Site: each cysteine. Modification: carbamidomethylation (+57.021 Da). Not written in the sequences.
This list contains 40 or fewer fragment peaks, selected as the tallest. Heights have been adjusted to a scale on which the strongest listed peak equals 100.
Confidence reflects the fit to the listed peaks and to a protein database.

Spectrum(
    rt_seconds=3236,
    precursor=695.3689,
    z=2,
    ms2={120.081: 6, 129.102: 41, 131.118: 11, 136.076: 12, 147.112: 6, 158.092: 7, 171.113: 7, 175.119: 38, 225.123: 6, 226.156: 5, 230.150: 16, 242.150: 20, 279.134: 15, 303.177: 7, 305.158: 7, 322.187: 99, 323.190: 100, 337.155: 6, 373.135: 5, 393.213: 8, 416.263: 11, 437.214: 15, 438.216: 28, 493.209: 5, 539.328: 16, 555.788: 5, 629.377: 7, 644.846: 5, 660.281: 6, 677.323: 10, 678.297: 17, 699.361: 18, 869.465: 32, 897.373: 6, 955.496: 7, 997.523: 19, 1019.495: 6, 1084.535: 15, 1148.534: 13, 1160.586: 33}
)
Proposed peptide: TKYQGICPPVAR, very high, 99%
Elemental formula: C61H100N18O17S | Theoretical neutral mass: 1388.7235 Da | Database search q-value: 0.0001 | Protein: Angiotensin-converting enzyme (Ace, P09470) | Observed mass: 1388.723 Da | Stretches of unproven order: G5-I6, P8-A11
What each peak is:
136.076	imm. Y
158.092	y1-NH3
175.119	y1
230.150	b2
393.213	b3
539.328	y5
644.846	y11++
699.361	y6
869.465	y8
997.523	y9
1160.586	y10

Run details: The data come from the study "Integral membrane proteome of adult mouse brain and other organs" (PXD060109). Sample from Mus musculus. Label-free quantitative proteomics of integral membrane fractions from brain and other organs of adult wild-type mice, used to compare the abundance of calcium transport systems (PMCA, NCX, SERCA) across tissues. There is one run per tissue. Recorded for this sample: genotype: wild type; material: intestine; extract: integral membrane fraction (carbonate-extracted); time: adult. Proteolysis was carried out with trypsin.